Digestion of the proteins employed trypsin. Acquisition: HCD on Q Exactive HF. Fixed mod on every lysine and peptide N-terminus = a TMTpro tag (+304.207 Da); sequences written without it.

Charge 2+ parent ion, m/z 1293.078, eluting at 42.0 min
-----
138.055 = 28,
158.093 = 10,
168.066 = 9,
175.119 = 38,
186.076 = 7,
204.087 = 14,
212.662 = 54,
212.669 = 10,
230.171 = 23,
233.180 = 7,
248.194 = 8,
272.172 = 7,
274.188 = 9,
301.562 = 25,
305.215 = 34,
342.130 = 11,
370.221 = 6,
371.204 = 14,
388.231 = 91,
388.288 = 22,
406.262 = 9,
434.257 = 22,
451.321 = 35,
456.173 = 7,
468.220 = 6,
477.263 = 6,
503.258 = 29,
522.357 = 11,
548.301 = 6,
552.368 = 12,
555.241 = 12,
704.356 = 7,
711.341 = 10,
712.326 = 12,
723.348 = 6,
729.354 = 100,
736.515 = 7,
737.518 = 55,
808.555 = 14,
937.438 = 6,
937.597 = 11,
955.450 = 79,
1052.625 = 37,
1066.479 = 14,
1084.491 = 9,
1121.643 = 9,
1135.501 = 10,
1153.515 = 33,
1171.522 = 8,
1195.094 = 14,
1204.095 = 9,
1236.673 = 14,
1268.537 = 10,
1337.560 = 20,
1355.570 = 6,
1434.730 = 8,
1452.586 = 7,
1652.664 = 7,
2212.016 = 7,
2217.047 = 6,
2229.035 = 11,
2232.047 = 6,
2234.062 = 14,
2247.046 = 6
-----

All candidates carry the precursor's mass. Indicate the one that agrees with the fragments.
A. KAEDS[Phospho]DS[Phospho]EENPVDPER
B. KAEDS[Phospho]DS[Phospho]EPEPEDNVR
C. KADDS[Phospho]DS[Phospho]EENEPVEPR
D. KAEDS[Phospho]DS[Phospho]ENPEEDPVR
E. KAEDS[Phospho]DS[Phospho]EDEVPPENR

B, which is KAEDS[Phospho]DS[Phospho]EPEPEDNVR.

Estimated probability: 0.90
Fragment assignments: 175.119 = y1; 274.188 = y2; 388.231 = y3; 503.258 = y4; 729.354 = y6; 955.450 = y8; 1084.491 = y9; 737.518 = b1; 808.555 = b2; 937.597 = b3; 1052.625 = b4; 158.093 = y1-NH3; 370.221 = y3-H2O; 371.204 = y3-NH3; 711.341 = y6-H2O; 712.326 = y6-NH3; 937.438 = y8-H2O; 1066.479 = y9-H2O; 1153.515 = y10-H3PO4; 1268.537 = y11-H3PO4; 1121.643 = b5-H3PO4; 1236.673 = b6-H3PO4; 342.130 = PED internal; 456.173 = PEDN internal; 555.241 = PEDNV internal; 305.215 = intact tag